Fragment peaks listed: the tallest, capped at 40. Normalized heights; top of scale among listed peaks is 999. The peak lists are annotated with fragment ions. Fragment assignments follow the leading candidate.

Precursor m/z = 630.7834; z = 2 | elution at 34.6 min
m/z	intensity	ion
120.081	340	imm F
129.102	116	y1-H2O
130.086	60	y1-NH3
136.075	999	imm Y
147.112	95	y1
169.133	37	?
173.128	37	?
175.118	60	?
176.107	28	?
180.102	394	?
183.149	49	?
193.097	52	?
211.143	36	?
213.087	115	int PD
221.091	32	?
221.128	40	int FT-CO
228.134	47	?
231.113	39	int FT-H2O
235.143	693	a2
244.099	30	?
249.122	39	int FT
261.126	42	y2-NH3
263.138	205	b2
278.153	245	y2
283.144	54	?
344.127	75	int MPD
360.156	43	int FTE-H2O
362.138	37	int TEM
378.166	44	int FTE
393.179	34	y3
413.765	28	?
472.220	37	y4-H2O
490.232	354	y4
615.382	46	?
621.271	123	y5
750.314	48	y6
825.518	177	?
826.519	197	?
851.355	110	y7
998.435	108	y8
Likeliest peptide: VYFTEMPDMK (prob. 0.99)
Mods: none | Molecular formula: C57H85N11O17S2 | Protein's organism: Salmo salar

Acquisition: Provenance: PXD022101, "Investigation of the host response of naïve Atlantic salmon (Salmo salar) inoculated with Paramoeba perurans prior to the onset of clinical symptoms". The analysed material came from Salmo salar. Sample conditions: material: blood serum. For digestion, trypsin was used. For these measurements the instrument was Q Exactive and fragmentation was done by HCD.